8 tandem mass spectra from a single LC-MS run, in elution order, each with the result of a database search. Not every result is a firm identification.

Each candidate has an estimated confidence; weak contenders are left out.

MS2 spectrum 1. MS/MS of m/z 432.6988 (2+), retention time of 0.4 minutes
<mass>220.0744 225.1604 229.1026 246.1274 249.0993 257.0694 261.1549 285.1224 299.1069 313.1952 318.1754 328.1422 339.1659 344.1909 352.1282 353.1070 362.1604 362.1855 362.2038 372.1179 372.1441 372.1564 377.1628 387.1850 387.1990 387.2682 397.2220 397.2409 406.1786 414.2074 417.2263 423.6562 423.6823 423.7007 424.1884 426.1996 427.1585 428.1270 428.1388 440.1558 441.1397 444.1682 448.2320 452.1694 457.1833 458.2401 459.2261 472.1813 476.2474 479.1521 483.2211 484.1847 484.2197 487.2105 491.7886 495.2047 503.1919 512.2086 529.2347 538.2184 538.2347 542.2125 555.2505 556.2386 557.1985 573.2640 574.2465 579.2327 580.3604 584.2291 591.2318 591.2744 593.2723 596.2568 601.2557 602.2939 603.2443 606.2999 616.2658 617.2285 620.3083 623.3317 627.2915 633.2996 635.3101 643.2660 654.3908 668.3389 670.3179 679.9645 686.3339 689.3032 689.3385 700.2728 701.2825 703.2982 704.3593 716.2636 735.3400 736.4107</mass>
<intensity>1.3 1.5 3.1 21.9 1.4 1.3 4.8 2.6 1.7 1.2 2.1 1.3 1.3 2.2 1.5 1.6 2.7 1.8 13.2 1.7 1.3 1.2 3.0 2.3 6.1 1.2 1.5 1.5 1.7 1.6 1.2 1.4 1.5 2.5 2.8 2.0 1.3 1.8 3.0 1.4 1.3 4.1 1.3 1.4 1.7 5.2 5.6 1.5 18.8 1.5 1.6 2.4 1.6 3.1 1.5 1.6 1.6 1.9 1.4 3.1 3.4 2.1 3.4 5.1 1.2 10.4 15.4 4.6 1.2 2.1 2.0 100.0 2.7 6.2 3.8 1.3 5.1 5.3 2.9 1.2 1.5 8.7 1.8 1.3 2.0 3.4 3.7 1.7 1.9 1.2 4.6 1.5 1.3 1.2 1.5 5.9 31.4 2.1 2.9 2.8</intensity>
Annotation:
* 261.15 = y3+ +GGK
* 362.20 = y4+ +T
* 476.25 = y5+ +N
* 591.27 = y6+ +D
* 704.36 = y7+ +I
* 503.19 = b4+
* 344.19 = y4-H2O+
* 458.24 = y5-H2O+
* 573.26 = y6-H2O+
* 574.25 = y6-NH3+
* 700.27 = b7-H2O+
* 246.13 = a2+
* 424.19 = p-NH3++
Plausible peptides:
* C[Carbamidomethyl]IDNTGGK, probability 95%

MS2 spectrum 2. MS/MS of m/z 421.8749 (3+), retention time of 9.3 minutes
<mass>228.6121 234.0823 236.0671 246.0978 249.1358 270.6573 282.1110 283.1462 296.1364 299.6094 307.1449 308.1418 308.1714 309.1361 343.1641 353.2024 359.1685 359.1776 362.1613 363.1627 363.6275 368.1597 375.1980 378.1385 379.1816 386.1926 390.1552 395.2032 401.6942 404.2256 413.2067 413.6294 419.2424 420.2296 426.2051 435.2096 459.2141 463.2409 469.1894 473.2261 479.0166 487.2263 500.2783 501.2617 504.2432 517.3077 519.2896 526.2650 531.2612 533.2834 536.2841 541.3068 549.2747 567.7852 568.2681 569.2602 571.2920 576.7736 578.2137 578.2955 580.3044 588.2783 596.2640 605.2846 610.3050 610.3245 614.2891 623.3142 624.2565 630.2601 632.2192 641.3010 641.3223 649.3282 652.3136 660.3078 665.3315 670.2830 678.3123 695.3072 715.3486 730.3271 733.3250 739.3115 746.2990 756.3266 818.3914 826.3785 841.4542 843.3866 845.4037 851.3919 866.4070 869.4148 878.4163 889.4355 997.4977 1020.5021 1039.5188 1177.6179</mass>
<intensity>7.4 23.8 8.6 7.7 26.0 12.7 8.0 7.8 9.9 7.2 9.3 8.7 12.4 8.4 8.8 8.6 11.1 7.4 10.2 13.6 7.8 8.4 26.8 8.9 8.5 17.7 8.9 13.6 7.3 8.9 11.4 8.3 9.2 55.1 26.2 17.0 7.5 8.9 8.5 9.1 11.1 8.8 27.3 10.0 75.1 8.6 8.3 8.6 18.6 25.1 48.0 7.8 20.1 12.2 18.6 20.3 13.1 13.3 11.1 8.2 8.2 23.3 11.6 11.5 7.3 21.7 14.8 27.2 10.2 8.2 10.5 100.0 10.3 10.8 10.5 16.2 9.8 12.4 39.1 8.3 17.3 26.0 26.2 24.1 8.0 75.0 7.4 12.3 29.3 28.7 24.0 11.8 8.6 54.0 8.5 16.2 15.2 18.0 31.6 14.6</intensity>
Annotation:
* 307.14 = y2+ +C[Carbamidomethyl]K
* 420.23 = y3+ +I
* 549.27 = y4+ +E
* 678.31 = y5+ +E
* 359.18 = b3+ +LMN
* 473.23 = b4+ +N
* 715.35 = b6+ +LE
* 531.26 = y4-H2O+
* 660.31 = y5-H2O+
* 826.38 = b7-H2O+
Plausible peptides:
* LMNNLEEIC[Carbamidomethyl]K, probability 90%

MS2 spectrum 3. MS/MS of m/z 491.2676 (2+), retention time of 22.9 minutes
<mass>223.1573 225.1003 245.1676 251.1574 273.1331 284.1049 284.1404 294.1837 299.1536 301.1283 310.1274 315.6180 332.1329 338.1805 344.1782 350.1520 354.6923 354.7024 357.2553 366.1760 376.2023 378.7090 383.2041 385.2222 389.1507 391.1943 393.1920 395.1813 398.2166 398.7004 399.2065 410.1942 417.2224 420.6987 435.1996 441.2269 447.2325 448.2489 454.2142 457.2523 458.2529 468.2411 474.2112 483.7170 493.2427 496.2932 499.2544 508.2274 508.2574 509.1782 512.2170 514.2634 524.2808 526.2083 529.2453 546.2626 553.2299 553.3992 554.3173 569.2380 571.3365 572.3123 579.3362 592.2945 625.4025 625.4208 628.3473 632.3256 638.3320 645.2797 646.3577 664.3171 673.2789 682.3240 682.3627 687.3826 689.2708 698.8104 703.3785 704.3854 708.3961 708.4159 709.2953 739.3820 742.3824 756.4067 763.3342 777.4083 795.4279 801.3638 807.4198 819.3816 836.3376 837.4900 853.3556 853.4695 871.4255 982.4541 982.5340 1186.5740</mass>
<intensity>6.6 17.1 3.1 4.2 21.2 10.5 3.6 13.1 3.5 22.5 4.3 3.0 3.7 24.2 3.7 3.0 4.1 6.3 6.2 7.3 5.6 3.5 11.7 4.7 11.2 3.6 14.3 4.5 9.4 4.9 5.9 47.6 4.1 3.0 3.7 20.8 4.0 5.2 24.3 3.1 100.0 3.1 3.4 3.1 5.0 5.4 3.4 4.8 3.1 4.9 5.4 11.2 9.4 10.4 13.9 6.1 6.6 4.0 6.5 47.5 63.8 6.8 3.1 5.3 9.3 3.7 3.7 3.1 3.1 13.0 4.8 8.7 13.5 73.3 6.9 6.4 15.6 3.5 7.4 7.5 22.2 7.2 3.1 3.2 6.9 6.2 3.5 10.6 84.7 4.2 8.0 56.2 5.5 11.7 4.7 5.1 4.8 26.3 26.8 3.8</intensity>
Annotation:
* 458.25 = y3+ +PWR
* 571.34 = y4+ +L
* 708.40 = y5+ +H
* 354.70 = y5++
* 795.43 = y6+ +S
* 398.22 = y6++
* 524.28 = b5+
* 807.42 = b7+ +PW
* 441.23 = y3-NH3+
* 554.32 = y4-NH3+
* 777.41 = y6-H2O+
* 393.19 = b4-H2O+
* 338.18 = int. SHL
Plausible peptides:
* SVSHLPWR, probability 85%
* something else, probability 15%

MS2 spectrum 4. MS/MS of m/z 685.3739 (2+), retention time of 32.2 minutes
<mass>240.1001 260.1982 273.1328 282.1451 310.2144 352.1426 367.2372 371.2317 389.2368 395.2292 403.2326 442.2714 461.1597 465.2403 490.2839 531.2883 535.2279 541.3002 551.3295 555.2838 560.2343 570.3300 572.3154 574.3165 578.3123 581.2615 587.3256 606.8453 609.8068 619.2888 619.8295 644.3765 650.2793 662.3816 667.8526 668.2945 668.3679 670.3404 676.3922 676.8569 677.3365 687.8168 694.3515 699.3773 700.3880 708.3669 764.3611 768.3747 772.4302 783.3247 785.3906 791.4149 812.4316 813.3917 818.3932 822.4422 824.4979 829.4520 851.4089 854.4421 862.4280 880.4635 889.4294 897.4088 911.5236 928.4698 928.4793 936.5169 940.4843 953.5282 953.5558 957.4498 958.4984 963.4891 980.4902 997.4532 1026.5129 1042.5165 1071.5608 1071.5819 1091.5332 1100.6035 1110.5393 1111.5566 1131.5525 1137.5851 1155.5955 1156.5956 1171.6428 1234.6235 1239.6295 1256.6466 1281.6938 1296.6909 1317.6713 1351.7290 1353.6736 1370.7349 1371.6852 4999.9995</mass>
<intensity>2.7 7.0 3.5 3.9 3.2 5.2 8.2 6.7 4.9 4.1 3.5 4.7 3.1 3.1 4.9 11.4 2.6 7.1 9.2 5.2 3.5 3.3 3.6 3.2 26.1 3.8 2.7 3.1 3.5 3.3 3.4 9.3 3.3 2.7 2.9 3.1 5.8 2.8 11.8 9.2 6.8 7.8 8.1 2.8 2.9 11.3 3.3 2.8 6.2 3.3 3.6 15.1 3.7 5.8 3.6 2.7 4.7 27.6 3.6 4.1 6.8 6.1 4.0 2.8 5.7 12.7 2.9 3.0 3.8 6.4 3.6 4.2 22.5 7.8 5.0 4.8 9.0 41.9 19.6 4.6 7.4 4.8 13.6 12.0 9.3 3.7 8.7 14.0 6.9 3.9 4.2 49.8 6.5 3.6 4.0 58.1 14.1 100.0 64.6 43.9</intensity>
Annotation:
* 260.20 = y2+ +LK
* 389.24 = y3+ +E
* 490.28 = y4+ +T
* 676.39 = y6+ +SV
* 791.41 = y7+ +D
* 928.47 = y8+ +H
* 442.27 = b4+
* 694.35 = b6+ +HD
* 880.46 = b8+ +SV
* 1110.54 = b10+ +TE
* 371.23 = y3-H2O+
* 677.34 = b6-NH3+
* 764.36 = b7-NH3+
* 862.43 = b8-H2O+
* 963.49 = b9-H2O+
* 676.86 = p-NH3++
Plausible peptides:
* VTIQHDSVTELK, probability 85%
* something else, probability 15%

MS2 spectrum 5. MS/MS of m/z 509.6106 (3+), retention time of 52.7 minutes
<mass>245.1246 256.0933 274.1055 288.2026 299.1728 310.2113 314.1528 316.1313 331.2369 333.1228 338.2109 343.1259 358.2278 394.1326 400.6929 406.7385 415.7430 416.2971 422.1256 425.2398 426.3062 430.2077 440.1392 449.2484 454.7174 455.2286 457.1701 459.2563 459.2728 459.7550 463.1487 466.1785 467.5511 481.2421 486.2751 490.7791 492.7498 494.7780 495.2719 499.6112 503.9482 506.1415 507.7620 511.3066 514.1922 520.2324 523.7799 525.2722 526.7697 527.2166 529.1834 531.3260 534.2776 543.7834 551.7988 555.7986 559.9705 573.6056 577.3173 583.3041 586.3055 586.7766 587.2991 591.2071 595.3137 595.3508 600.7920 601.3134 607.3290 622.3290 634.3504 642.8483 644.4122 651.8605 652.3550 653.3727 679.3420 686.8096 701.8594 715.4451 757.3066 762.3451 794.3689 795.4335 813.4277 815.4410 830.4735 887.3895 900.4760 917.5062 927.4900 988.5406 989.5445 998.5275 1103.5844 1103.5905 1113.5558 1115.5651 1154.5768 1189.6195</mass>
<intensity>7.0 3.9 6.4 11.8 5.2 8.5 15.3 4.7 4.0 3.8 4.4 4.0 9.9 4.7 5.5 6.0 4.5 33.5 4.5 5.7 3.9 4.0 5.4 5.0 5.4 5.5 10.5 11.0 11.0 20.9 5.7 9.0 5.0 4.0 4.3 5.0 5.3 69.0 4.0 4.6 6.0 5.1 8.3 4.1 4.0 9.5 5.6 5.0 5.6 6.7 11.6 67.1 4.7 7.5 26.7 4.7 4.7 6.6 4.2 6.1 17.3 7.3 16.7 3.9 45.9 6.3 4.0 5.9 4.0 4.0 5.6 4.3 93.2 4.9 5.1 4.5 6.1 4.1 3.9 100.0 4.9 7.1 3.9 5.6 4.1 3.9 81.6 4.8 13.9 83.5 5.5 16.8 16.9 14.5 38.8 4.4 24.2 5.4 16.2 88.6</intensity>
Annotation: no assignments
Plausible peptides: none found

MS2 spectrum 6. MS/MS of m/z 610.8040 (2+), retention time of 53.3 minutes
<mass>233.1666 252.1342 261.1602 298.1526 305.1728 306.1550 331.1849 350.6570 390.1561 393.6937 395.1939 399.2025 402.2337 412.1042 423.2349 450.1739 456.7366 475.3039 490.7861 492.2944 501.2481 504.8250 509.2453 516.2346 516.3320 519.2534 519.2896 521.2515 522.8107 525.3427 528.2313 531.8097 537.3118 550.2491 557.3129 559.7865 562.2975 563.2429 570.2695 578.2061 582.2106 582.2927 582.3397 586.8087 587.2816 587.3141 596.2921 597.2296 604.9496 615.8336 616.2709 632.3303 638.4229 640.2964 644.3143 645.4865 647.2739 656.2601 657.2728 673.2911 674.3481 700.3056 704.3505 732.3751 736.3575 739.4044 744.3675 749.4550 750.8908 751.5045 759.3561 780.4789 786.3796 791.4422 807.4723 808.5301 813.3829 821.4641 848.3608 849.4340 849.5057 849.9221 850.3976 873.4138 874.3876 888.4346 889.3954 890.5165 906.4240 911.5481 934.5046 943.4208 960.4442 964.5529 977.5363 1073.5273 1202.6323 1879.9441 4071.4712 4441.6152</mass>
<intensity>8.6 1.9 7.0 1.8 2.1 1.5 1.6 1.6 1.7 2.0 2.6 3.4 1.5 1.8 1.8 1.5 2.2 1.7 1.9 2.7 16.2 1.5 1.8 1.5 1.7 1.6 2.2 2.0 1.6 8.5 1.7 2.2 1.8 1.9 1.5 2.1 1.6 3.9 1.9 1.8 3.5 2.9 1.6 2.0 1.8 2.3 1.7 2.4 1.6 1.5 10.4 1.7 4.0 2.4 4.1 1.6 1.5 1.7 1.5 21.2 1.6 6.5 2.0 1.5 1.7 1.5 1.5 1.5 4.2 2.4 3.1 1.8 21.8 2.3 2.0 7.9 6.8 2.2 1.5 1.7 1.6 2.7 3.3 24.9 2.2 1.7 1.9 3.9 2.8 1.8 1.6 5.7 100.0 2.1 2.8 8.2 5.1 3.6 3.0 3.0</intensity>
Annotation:
* 501.25 = y3+ +YYR
* 616.27 = y4+ +D
* 673.29 = y5+ +G
* 786.38 = y6+ +I
* 393.69 = y6++
* 873.41 = y7+ +S
* 960.44 = y8+ +S
* 1073.53 = y9+ +L
* 261.16 = b2+ +FL
* 943.42 = y8-NH3+
* 587.31 = b6-H2O+
* 233.17 = a2+
Plausible peptides:
* FLSSIGDYYR, probability 99%

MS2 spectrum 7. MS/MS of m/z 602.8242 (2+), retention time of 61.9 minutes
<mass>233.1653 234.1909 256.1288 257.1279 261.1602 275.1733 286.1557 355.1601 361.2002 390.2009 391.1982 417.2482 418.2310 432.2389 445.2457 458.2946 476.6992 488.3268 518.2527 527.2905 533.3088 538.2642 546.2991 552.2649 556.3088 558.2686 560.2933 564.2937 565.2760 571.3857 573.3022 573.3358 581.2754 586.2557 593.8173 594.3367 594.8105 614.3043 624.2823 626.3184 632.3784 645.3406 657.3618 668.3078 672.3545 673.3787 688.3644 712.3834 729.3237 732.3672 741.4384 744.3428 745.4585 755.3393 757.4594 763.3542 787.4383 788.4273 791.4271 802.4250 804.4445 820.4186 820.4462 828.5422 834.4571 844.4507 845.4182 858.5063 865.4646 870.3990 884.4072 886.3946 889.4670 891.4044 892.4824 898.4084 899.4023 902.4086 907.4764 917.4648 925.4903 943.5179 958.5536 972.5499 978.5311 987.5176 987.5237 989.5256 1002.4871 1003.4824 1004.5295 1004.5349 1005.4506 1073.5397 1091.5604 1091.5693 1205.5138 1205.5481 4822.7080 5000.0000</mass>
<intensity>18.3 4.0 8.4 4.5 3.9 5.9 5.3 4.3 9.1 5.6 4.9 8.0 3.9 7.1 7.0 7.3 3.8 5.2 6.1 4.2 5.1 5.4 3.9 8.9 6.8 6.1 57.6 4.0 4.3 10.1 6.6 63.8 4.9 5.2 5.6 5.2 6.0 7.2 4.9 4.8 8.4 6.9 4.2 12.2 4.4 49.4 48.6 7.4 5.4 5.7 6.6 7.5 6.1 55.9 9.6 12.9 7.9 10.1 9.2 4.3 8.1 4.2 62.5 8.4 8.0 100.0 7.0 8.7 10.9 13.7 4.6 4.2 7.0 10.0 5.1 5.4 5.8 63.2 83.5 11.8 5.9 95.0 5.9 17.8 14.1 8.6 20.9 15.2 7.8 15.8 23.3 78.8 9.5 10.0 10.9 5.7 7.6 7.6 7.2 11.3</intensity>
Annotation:
* 361.20 = y2+ +WR
* 432.24 = y3+ +A
* 560.29 = y4+ +Q
* 673.38 = y5+ +I
* 820.45 = y6+ +F
* 907.48 = y7+ +S
* 1004.53 = y8+ +P
* 1091.56 = y9+ +S
* 844.45 = b8+
* 889.47 = y7-H2O+
* 593.82 = p-H2O++
* 445.25 = int. PSFI
* 573.30 = int. PSFIQ
Plausible peptides:
* LSPSFIQAWR, probability 99%

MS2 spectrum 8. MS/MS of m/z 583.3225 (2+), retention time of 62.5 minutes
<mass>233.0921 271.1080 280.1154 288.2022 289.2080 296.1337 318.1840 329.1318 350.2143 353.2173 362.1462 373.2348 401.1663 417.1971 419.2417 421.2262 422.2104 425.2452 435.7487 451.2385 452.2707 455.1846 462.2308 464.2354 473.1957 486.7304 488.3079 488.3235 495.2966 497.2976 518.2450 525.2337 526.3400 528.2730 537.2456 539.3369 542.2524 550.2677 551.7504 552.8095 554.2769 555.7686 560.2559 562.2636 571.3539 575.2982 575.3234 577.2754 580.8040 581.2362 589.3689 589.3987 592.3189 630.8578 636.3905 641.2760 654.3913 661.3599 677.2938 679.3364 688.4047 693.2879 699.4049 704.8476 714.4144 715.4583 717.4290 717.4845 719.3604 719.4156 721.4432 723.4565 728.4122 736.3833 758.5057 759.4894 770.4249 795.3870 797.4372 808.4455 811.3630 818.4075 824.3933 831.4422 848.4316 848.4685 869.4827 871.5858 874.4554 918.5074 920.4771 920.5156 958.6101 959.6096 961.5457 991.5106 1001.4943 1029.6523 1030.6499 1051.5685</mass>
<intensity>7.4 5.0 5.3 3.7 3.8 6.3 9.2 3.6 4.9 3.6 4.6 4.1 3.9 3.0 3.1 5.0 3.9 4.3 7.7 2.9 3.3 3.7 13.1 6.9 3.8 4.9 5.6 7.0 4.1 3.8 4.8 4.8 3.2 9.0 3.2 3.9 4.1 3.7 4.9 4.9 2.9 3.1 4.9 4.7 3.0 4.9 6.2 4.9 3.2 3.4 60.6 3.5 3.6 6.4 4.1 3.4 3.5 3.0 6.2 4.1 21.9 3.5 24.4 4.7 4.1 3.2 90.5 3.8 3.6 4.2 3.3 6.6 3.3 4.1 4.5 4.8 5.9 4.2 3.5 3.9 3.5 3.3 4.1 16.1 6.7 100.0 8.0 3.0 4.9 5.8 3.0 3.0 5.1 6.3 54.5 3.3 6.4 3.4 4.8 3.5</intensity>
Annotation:
* 288.20 = y2+ +LR
* 488.32 = y4+ +SI
* 589.37 = y5+ +T
* 717.43 = y6+ +Q
* 848.47 = y7+ +M
* 961.55 = y8+ +L
* 318.18 = b3+ +GFL
* 577.28 = b5+ +MQ
* 991.51 = b9+
* 571.35 = y5-H2O+
* 699.40 = y6-H2O+
* 350.21 = y6-H2O++
* 831.44 = y7-NH3+
* 560.26 = b5-NH3+
Plausible peptides:
* GFLMQTSILR, probability 95%

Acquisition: Sample organism: Adineta vaga. Sample conditions: material: whole animal soluble protein extract. Proteolysis was carried out with trypsin. Data acquired on timsTOF Pro.